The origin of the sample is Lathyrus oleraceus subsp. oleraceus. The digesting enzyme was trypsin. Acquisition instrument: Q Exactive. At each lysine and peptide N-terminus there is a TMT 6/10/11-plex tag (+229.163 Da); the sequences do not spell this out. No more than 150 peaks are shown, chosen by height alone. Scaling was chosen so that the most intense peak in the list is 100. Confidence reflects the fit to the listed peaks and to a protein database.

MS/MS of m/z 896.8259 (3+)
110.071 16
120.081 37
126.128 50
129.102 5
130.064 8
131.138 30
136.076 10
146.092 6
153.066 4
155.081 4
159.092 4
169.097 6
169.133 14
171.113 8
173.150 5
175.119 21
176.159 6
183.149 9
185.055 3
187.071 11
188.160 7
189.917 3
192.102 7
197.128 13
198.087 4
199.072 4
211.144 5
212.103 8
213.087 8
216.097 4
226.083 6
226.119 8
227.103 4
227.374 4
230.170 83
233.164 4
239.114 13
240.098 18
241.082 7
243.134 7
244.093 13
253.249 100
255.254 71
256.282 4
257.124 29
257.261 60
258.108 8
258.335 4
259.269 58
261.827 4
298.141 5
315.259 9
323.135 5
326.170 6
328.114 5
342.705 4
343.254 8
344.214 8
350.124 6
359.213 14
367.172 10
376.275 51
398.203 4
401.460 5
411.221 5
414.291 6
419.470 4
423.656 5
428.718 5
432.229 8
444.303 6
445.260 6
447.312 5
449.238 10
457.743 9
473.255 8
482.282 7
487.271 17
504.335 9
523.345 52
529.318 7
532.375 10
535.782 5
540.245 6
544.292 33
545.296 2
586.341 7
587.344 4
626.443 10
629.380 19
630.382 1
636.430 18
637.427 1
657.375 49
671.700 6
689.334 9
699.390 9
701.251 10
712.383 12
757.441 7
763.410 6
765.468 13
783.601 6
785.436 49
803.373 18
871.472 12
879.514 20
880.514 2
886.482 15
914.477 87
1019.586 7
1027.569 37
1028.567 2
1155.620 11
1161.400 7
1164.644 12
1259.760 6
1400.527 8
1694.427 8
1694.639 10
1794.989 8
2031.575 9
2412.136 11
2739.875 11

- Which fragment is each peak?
  - 376.28: y1 +K
- 523.35: y2 +F
- 636.43: y3 +I
- 765.47: y4 +E
- 879.51: y5 +N
- 1164.64: y8 +GEV
- 359.21: b1 +E
- 487.27: b2 +Q
- 544.29: b3 +G
- 657.38: b4 +I
- 785.44: b5 +Q
- 914.48: b6 +E
- 1027.57: b7 +I
- 1155.62: b8 +Q
- 629.38: a4
- 757.44: a5
- 886.48: a6
- 120.08: F immonium
- 230.17: cleaved tag
- 126.13: reporter
- 131.14: reporter
- 545.30: b3+i
- 630.38: a4+i
- 637.43: y3+i
- 880.51: y5+i
- 1028.57: b7+i

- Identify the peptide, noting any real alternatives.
  EQGIQEIQQQIGEVNEIFK (confidence 99%)

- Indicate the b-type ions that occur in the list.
  b1, b2, b3, b4, b5, b6, b7 and b8.

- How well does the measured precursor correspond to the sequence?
  The m/z should be 896.8251 in theory, so the error is +0.8 ppm.